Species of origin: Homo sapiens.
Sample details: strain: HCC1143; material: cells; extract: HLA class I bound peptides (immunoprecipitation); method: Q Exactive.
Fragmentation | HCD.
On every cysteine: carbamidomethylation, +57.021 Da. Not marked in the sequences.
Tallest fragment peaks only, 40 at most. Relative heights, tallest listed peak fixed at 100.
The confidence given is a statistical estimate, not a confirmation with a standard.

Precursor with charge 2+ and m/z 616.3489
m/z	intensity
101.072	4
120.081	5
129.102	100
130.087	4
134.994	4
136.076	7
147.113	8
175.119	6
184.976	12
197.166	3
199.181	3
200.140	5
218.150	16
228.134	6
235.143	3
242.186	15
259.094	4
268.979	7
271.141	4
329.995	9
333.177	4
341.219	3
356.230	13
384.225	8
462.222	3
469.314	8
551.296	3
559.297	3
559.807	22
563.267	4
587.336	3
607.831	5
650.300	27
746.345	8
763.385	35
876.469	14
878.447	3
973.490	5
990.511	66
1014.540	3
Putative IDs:
- IKNIISTEDAK - 0.99
Modifications: none | Elemental formula: C53H94N14O19 | Error: +1.0 ppm | Cleavages seen: 10 of 10 | From protein: Splicing factor C9orf78 (C9orf78, Q9NZ63) | Observed mass: 1230.683 Da | Order not fixed by the main ion series: none
Assigned peaks: y1-H2O 129.10, y1-NH3 130.09, y1 147.11, y2-H2O 200.14, y2 218.15, internal NI 228.13, b2 242.19, y3 333.18, internal NII 341.22, b3 356.23, y4 462.22, b4 469.31, y10-NH3++ 551.30, y10++ 559.81, y5 563.27, precursor-NH3++ 607.83, y6 650.30, y7 763.39, y8 876.47, y9-NH3 973.49, y9 990.51, b9 1014.54